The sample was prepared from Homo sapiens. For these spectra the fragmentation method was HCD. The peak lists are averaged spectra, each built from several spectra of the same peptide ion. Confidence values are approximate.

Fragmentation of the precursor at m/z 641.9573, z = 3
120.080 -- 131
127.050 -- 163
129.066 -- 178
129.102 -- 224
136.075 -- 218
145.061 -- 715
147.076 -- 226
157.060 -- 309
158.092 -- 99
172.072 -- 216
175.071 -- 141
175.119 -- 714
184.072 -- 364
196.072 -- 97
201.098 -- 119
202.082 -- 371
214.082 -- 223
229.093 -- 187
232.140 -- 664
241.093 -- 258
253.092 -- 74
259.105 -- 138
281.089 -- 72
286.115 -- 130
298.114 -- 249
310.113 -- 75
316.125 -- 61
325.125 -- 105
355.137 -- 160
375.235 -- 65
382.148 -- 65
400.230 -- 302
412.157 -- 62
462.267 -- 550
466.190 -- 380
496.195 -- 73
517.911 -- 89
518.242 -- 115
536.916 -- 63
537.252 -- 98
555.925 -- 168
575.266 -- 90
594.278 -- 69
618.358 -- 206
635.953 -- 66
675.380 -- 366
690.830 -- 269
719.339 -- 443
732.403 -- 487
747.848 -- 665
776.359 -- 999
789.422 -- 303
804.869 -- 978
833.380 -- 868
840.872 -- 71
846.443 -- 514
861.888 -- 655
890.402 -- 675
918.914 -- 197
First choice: SGGGGGGGGC(cam)GGGGGVSSLRISSS
ID confidence: very likely
Next best: none
Mods: carbamidomethylation on C10 | Elemental formula: C72H122N28O32S | Calculated monoisotopic mass: 1922.8501 Da | Matched intensity: 54% | Bond coverage: 9 of 23 | Protein match: Keratin, type I cytoskeletal 10 (KRT10, P13645) | Residues: 16-39 | Species: Homo sapiens
Peak assignments: 127.05 b(2)-18; 145.06 b(2); 172.07 internal-GGG; 175.07 y(2)-18; 184.07 b(3)-18; 202.08 b(3); 229.09 internal-GGGG; 241.09 b(4)-18; 259.11 b(4); 298.11 b(5)-18; 316.13 b(5); 355.14 b(6)-18; 412.16 b(7)-18; 635.95 precursor-18^3; 690.83 y(15)^2; 719.34 y(16)^2; 747.85 y(17)^2; 776.36 y(18)^2; 804.87 y(19)^2; 833.38 y(20)^2; 861.89 y(21)^2; 890.40 y(22)^2; 918.91 y(23)^2